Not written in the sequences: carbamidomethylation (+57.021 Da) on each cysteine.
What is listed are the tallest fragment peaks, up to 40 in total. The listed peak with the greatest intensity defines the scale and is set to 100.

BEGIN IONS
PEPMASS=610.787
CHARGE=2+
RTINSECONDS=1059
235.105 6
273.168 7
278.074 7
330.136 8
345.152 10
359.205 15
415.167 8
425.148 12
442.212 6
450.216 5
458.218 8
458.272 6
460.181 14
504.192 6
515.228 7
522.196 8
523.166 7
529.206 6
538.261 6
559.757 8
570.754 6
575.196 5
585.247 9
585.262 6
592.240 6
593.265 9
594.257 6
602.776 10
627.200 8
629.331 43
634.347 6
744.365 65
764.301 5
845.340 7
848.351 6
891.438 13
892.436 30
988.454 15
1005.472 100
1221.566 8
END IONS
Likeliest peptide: SQNFDGNVSPR
Chance of being right: 99%
Modifications: none
Elemental formula: C50H77N17O19
Bond coverage: 6 of 10
Protein: Outer membrane receptor proteins, mostly Fe transport (SAMN05444388_10813, A0A1M5R4S5)
Protein positions: 589-599
Species: Flavobacterium johnsoniae
Neutral mass: 1219.559 Da
Fragment ions:
y(9)	1005.472
y(7)	744.365
y(6)	629.331
y(9)-NH3	988.454
y(3)	359.205
b(4)-NH3	460.181
y(8)	891.438
b(3)	330.136
b(8)-NH3	845.340
y(4)	458.272
b(5)	592.240

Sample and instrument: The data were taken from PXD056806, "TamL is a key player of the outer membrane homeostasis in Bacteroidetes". organism=Flavobacterium johnsoniae. Recorded for this sample: medium: CYE medium. The enzyme used for digestion was trypsin. Mass spectrometer: timsTOF Pro.